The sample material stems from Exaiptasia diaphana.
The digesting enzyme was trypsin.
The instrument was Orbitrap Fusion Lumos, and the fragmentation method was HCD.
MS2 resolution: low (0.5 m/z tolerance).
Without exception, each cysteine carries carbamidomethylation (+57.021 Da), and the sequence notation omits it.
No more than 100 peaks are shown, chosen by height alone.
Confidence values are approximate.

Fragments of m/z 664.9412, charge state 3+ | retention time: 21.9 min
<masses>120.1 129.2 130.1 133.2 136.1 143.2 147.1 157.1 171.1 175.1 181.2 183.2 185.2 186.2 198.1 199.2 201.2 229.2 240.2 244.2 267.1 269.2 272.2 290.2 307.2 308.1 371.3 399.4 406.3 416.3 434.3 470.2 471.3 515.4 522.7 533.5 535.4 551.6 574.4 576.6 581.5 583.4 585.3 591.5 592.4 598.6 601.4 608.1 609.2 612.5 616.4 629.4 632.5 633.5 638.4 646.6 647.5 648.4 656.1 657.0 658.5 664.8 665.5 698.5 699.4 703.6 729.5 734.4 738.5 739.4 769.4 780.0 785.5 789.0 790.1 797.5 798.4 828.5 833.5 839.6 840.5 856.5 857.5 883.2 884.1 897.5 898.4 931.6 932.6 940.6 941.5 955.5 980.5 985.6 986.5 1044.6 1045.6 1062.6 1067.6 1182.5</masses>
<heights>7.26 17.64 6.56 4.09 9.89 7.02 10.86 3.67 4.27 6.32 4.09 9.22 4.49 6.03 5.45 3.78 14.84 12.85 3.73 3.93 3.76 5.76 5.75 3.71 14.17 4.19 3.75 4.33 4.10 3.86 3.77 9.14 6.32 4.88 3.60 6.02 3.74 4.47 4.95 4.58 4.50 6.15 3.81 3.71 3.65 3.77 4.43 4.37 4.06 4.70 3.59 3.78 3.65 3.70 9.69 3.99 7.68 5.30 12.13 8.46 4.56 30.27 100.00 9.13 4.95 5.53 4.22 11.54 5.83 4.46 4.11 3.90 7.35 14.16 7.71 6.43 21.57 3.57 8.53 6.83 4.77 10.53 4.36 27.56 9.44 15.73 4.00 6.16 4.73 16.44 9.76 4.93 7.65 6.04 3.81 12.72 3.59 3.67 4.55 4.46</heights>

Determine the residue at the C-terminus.
K (lysine).

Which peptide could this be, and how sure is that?
LDSTTCCDRDGEIYCK
Confidence: very high
Other possibilities: none in contention

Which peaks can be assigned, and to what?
{"129.2": "y1-H2O", "136.1": "Imm-Y", "147.1": "y1", "201.2": "a2", "229.2": "b2", "307.2": "y2", "470.2": "y3", "583.4": "y4", "658.5": "y10(2+)", "738.5": "y11(2+)", "769.4": "y6", "789.0": "y12(2+)", "839.6": "y13(2+)", "883.2": "y14(2+)", "940.6": "y15(2+)"}

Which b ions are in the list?
b2.

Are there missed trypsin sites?
It contains 1, located after R9.